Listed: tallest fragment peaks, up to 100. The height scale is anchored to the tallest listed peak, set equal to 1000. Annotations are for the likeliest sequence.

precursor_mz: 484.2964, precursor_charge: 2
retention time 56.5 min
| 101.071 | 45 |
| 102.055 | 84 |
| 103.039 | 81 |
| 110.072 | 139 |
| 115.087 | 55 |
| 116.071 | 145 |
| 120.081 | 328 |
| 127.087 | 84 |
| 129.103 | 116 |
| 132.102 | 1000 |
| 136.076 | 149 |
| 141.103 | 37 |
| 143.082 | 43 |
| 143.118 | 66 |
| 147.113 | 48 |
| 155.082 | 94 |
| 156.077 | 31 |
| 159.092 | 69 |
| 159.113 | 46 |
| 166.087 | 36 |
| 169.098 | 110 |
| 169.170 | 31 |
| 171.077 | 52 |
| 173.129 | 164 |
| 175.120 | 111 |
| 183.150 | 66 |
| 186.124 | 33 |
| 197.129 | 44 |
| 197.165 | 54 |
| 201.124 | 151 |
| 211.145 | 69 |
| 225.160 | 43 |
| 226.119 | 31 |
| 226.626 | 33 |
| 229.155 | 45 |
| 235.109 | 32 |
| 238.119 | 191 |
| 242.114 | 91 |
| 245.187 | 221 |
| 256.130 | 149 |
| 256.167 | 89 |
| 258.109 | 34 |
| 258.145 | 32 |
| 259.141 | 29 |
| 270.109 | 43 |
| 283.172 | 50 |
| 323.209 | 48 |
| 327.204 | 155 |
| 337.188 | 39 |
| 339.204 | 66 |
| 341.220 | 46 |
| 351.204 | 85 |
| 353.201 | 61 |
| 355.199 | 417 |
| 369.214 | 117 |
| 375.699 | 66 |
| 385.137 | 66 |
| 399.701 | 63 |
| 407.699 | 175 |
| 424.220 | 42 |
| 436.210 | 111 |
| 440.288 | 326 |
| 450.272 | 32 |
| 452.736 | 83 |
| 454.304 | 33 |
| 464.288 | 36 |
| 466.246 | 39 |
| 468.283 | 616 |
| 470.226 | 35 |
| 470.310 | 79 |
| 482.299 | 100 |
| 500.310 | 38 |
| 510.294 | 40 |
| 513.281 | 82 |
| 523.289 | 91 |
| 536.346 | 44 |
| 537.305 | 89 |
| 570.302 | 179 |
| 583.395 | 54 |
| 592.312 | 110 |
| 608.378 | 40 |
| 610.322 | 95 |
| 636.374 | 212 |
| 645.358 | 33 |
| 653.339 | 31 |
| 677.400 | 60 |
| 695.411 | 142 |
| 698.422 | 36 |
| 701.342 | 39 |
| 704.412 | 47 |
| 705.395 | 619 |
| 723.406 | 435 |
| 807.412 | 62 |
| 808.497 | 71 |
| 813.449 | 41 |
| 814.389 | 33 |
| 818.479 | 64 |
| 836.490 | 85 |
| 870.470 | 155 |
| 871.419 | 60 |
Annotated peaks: y1 +L (132.102); y2 +L (245.187); y5 +PAS (500.310); b2 +LP (211.145); b4 +SG (355.199); b5 +L (468.283); b7 +PA (636.374); b8 +S (723.406); b9 +L (836.490); y5-H2O (482.299); b4-H2O (337.188); b5-H2O (450.272); b8-H2O (705.395); b9-H2O (818.479); a2 (183.150); a4 (327.204); a5 (440.288); a7 (608.378); a8 (695.411); a9 (808.497); PAS-H2O internal (238.119); PSG internal (242.114); PAS internal (256.130); SGL internal (258.145); GLPA internal (339.204); LPAS internal (369.214); PSGLPA internal (523.289)
Top hit: LPSGLPASLL
Match probability: 99%
Alternatives: nothing close
Monoisotopic mass: 966.5750 Da; Error: +3.4 ppm; Intensity explained: 51%; Cleavages seen: 6 of 9; Specificity: one end was not made by the enzyme; Order not shown by the fragments: L1-P2, S3-G4, P6-A7

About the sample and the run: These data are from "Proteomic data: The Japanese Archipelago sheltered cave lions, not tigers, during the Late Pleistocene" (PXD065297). Proteins were subjected to digestion with trypsin. The instrument was Orbitrap Exploris 480, and the fragmentation method was HCD.